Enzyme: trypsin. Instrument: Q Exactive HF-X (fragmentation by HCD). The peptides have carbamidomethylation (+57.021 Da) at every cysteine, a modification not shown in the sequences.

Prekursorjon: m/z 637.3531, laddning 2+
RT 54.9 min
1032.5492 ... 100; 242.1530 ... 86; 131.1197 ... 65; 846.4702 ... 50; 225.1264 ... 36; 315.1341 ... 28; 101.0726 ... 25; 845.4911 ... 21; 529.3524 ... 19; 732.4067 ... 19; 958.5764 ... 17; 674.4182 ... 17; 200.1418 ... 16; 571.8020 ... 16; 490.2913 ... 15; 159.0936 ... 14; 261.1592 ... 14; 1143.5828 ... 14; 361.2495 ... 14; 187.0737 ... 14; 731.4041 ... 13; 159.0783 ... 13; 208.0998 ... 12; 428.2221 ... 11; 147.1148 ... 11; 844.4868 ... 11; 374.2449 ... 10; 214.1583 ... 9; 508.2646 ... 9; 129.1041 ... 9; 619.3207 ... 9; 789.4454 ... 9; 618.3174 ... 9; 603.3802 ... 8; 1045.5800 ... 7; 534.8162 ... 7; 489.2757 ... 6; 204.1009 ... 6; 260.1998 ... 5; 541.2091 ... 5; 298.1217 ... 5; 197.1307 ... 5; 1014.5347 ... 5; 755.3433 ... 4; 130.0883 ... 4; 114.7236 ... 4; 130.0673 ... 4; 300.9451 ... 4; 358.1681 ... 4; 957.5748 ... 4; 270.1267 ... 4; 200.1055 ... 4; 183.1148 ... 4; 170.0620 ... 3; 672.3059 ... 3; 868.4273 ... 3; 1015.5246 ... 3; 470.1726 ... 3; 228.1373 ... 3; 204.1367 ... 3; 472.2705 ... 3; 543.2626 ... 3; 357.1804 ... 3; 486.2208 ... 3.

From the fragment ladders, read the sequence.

Neutral precursor mass: 1272.692 Da, from m/z 637.3531 at charge 2+.

y series, C-terminal end first, starting from the mass of water plus a proton (19.018):
y1 147.1148: +128.0970 = K
y2 260.1998: +113.0850 = L/I
y3 361.2495: +101.0497 = T
y4 490.2913: +129.0418 = E
y5 603.3802: +113.0889 = L/I
y6 674.4182: +71.0380 = A
y7 789.4454: +115.0272 = D
y8 846.4702: +57.0248 = G
y9 1032.5492: +186.0790 = W
Delta mass, final y ion to intact peptide (MH+): 241.15 = tentatively L/I + Q, order unknown

Sequence with mass gaps: <gap 241.15>WGDALETLK. Mass does not tell L from I, so L stands for either.

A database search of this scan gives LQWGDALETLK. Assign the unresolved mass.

241.15: LQ, 241.143 by calculation
Calculated mass 1272.671 Da; observed 1272.692 Da.

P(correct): 99%
Ion assignments:
101.0726	imm(Q)
129.1041	y(1)-H2O
130.0883	y(1)-NH3
147.1148	y(1)
159.0936	imm(W)
214.1583	a(2)
225.1264	b(2)-NH3
242.1530	b(2)
260.1998	y(2)
357.1804	internal GDAL
361.2495	y(3)
490.2913	y(4)
508.2646	y(9)-NH3++
571.8020	y(10)-H2O++
603.3802	y(5)
674.4182	y(6)
789.4454	y(7)
846.4702	y(8)
1014.5347	y(9)-H2O
1015.5246	y(9)-NH3
1032.5492	y(9)
1143.5828	y(10)-NH3
Likely co-fragmented peptide: DAQLLLEDIGGK (2+), giving b(2) 187.0737, y(2) 204.1367, y(3) 261.1592, b(3) 315.1341, y(4) 374.2449, b(4) 428.2221, y(5) 489.2757, y(6) 618.3174, y(7) 731.4041, y(8) 844.4868, y(9) 957.5748